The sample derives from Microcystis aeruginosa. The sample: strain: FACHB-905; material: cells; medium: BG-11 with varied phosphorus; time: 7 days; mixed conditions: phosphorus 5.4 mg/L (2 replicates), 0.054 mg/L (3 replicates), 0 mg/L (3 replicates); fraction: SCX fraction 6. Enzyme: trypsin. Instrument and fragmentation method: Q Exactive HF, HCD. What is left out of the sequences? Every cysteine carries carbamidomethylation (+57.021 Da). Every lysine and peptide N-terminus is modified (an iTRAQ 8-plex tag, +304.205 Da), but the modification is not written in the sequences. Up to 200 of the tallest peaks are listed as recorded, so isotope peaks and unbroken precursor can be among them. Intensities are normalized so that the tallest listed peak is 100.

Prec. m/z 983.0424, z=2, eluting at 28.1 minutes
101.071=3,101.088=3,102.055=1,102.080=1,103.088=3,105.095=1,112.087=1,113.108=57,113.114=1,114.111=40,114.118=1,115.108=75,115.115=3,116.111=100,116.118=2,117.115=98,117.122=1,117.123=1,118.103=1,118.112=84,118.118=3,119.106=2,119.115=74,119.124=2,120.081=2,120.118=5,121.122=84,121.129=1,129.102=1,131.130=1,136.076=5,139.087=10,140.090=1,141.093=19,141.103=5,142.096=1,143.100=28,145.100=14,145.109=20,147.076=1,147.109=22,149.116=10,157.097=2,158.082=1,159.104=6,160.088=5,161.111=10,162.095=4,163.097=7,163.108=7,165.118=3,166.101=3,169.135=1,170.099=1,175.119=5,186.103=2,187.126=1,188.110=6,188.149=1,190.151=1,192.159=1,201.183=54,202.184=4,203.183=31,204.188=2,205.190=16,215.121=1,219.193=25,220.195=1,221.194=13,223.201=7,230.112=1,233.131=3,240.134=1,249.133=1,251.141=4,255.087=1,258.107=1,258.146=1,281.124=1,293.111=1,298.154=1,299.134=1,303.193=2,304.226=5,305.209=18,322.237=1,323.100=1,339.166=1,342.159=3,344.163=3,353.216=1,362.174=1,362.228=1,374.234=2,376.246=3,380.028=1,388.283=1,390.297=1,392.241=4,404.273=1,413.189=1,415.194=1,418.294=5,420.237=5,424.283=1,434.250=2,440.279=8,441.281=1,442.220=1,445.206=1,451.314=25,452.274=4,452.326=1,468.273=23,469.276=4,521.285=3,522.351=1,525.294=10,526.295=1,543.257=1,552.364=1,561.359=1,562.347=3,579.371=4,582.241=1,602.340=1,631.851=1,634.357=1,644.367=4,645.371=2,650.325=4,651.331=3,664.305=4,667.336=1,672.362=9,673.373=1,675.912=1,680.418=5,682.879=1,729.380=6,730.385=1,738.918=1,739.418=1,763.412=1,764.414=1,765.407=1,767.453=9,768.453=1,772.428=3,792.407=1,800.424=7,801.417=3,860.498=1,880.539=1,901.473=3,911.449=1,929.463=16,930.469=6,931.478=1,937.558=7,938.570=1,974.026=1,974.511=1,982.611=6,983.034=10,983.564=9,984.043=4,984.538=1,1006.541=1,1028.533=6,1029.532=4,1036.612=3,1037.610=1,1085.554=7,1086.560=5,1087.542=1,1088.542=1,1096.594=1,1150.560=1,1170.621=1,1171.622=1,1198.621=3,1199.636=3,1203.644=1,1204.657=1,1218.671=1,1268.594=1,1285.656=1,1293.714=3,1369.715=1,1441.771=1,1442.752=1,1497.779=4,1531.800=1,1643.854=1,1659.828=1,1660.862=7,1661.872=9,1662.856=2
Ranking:
#1 YGFGAEVGISTQK (0.99)
Calculated monoisotopic mass: 1964.0829 Da; Mass error: -6.4 ppm; Bonds covered: 12 of 12; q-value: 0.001; Source protein: Gamma-glutamyl phosphate reductase (proA, B0JWW5); Organism: Microcystis aeruginosa; Order not fixed by the main ion series: none
Labelled peaks: 101.071: immonium Q, 102.055: immonium E, 113.108: reporter ion, 113.114: reporter ion, 114.111: reporter ion, 114.118: reporter ion, 115.108: reporter ion, 115.115: reporter ion, 116.111: reporter ion, 116.118: reporter ion, 117.115: reporter ion, 117.122: reporter ion, 118.103: reporter ion, 118.112: reporter ion, 118.118: reporter ion, 119.106: reporter ion, 119.115: reporter ion, 120.118: reporter ion, 121.122: reporter ion, 136.076: immonium Y, 258.107: int. GAE, 305.209: whole tag, 440.279: a1, 441.281: a1 isotope, 451.314: y1, 468.273: b1, 469.276: b1 isotope, 525.294: b2, 526.295: b2 isotope, 561.359: y2-H2O, 562.347: y2-NH3, 579.371: y2, 644.367: a3, 645.371: a3 isotope, 672.362: b3, 680.418: y3, 729.380: b4, 730.385: b4 isotope, 767.453: y4, 768.453: y4 isotope, 772.428: a5, 800.424: b5, 880.539: y5, 911.449: b6-H2O, 929.463: b6, 930.469: b6 isotope, 931.478: b6 2nd isotope, 937.558: y6, 938.570: y6 isotope, 974.026: precursor-H2O 2+, 974.511: precursor-NH3 2+, 1028.533: b7, 1029.532: b7 isotope, 1036.612: y7, 1037.610: y7 isotope, 1085.554: b8, 1086.560: b8 isotope, 1198.621: b9, 1218.671: y9-H2O, 1285.656: b10, 1293.714: y10